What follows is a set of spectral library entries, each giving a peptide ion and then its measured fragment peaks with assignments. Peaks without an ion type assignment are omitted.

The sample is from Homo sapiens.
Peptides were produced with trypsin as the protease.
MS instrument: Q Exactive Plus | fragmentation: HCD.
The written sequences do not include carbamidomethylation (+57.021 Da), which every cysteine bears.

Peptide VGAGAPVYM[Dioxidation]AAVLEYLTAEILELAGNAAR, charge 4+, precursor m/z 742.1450
213.159 7 internal VL
215.141 13 internal LT
227.176 5 internal IL
228.133 6 b3
229.130 5 y2-NH3
242.150 6 internal AAV
243.134 27 internal LE
246.157 6 y2
249.160 6 internal YL-CO
257.124 14 internal NAA
265.118 7 internal EY-CO
277.154 5 internal YL
293.114 6 internal EY
302.134 13 internal TAE
317.194 6 y3
328.198 11 a5
356.190 22 b5
360.192 9 internal PVY
406.199 8 internal LEY
415.218 10 internal LTAE
431.235 12 y4
471.229 7 y5-NH3
488.258 100 y5
542.265 6 y6-NH3
552.316 11 b7
559.295 78 y6
594.256 8 internal PVYM[Dioxidation]A
665.297 16 internal PVYM[Dioxidation]AA
672.380 48 y7
715.384 9 b8
783.406 5 y8-H2O
801.422 46 y8
878.414 15 b9
914.507 35 y9
949.448 16 b10
1020.483 33 b11
1027.597 15 y10
1119.553 23 b12
1156.629 10 y11
1227.665 10 y12
1232.638 5 b13
1328.720 12 y13
1361.672 11 b14
Confidence: probable